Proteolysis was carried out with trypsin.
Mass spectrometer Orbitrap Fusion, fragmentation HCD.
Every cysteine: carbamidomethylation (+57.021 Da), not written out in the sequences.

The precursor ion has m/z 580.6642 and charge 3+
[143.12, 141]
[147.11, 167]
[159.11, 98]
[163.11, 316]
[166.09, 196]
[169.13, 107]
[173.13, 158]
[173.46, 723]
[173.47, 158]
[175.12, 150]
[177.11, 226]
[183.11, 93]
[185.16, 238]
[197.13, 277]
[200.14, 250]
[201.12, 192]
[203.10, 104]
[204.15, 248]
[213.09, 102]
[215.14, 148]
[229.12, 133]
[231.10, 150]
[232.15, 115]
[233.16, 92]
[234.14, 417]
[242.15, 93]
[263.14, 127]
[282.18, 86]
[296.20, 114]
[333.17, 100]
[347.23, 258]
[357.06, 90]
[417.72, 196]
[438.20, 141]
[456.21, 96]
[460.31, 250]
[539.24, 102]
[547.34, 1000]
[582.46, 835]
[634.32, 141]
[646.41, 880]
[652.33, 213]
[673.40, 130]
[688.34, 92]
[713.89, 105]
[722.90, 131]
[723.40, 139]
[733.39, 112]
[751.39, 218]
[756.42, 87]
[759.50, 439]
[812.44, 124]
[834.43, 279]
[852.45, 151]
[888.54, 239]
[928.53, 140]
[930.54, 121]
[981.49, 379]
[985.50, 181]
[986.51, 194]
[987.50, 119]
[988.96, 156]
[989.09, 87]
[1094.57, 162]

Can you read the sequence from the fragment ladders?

Since the precursor at m/z 580.6642 has charge 3+, its neutral mass is 1738.971 Da.

Reading the y ions from the C-terminus, with water plus a proton (19.018) as the start:
y1 147.11: +128.09 = K
y2 234.14: +87.03 = S
y3 347.23: +113.09 = L/I
y4 460.31: +113.08 = L/I
y5 547.34: +87.03 = S
y6 646.41: +99.07 = V
y7 759.50: +113.09 = L/I
y8 888.54: +129.04 = E
Gap between the last y ion and the whole peptide (MH+): 851.44 = an open gap

b ions: N-terminus first, starting mass one proton (1.007):
b2 197.13: +196.12 = a gap that could be P + V
b3 296.20: +99.07 = V
b(n) 652.33: +356.13 = an open gap
b(n) 751.39: +99.06 = V
b(n) 852.45: +101.06 = T
b(n) 981.49: +129.04 = E
b(n) 1094.57: +113.08 = L/I

Partial sequence: [196.12]V[356.13]VTELVSLLSK. Any L could be I.

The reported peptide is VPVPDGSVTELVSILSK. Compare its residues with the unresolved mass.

196.12 = VP (calculated 196.121)
356.13 = PDGS (calculated 356.133)
Total: 1738.972 Da calculated, 1738.971 Da from the precursor.

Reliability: secure, 98%
Labelled peaks: y1 at 147.11, a2 at 169.13, int VT-CO at 173.13, int VT-H2O at 183.11, b2 at 197.13, int VT at 201.12, int TE-CO at 203.10, int PD at 213.09, int TE at 231.10, y2 at 234.14, b3 at 296.20, y3 at 347.23, int PDGSV at 456.21, y4 at 460.31, y5 at 547.34, b7-H2O at 634.32, y6 at 646.41, b7 at 652.33, y14-H2O++ at 713.89, y14++ at 722.90, a8 at 723.40, b8-H2O at 733.39, b8 at 751.39, y7 at 759.50, y16-NH3++ at 812.44, b9-H2O at 834.43, b9 at 852.45, y8 at 888.54, b10 at 981.49, b11 at 1094.57